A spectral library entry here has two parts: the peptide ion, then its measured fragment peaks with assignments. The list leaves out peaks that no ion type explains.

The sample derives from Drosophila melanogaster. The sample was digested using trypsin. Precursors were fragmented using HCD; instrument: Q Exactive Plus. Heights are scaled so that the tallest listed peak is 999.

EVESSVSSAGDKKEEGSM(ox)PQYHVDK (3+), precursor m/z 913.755
(201.12, 473) "a2", (211.11, 162) "b2-H2O", (229.12, 203) "b2",
(262.14, 121) "y2", (340.15, 116) "b3-H2O", (358.16, 129) "b3",
(361.21, 87) "y3", (427.18, 58) "b4-H2O", (445.19, 46) "b4",
(498.27, 98) "y4", (514.22, 145) "b5-H2O", (613.28, 95) "b6-H2O",
(661.33, 65) "y5", (781.86, 67) "b15++", (794.70, 87) "y22+++",
(837.72, 190) "y23+++", (846.41, 122) "y14++", (892.42, 421) "parent-CH4SO+++",
(907.75, 999) "parent-H2O+++", (927.41, 78) "b18++", (932.43, 177) "y16++",
(967.95, 103) "y17++", (1011.47, 187) "y18++", (1022.98, 125) "y19-CH4SO++",
(1046.47, 72) "y19-NH3++", (1054.98, 642) "y19++", (1104.51, 224) "y20++",
(1148.03, 174) "y21++", (1159.55, 103) "y22-CH4SO++", (1177.53, 114) "y10",
(1183.03, 87) "y22-NH3++", (1191.55, 340) "y22++", (1239.56, 52) "b23++",
(1240.06, 121) "b23++ isotope", (1247.06, 65) "y23-H2O++", (1256.07, 391) "y23++"
Confidence: 99%

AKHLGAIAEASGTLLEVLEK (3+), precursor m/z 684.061
(147.11, 175) "y1", (185.13, 224) "int. AI", (199.18, 368) "int. LL-CO",
(200.14, 321) "b2", (201.09, 285) "int. AE", (215.14, 165) "int. TL",
(227.18, 213) "int. LL", (242.15, 311) "int. LGA", (243.13, 152) "int. LE",
(272.12, 155) "int. AEA", (276.16, 141) "y2", (381.74, 198) "b8++",
(389.24, 270) "y3", (446.26, 355) "b9++", (481.78, 393) "b10++",
(488.31, 245) "y4", (492.29, 149) "y9-H2O++", (525.29, 199) "b11++",
(578.34, 162) "b6", (595.32, 196) "b13-H2O++", (604.33, 157) "b13++",
(617.35, 506) "y5", (651.86, 158) "b14-H2O++", (691.43, 315) "b7",
(730.44, 999) "y6", (762.46, 339) "b8", (843.52, 506) "y7",
(891.51, 325) "b9", (944.57, 272) "y8", (962.54, 246) "b10",
(1001.59, 789) "y9", (1070.61, 243) "y10-H2O", (1088.62, 692) "y10",
(1159.66, 267) "y11"
Confidence: 99%

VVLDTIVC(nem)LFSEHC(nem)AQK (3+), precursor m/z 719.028
(171.15, 999) "a2", (185.16, 81) "int. VL-CO", (187.14, 212) "int. TI-CO",
(197.13, 61) "int. TI-H2O", (199.14, 578) "b2", (201.12, 60) "int. LD-CO",
(213.16, 56) "int. VL", (215.14, 150) "int. TI", (217.08, 54) "int. DT",
(229.12, 96) "int. LD", (312.16, 199) "int. LDT-H2O", (328.13, 53) "int. VC(nem)",
(328.19, 47) "int. VLD", (330.17, 280) "int. LDT", (429.23, 112) "int. VLDT",
(441.22, 51) "int. IVC(nem)", (443.25, 75) "int. LDTI", (574.27, 89) "y4",
(708.31, 132) "y10++", (711.33, 100) "y5", (757.84, 248) "y11++",
(814.38, 92) "y12++", (840.37, 62) "y6", (864.91, 163) "y13++",
(922.42, 220) "y14++", (927.40, 250) "y7", (970.46, 62) "y15-NH3++",
(978.96, 487) "y15++", (1028.50, 59) "y16++", (1074.47, 283) "y8",
(1187.55, 154) "y9", (1415.61, 409) "y10", (1514.68, 268) "y11"
Confidence: 99%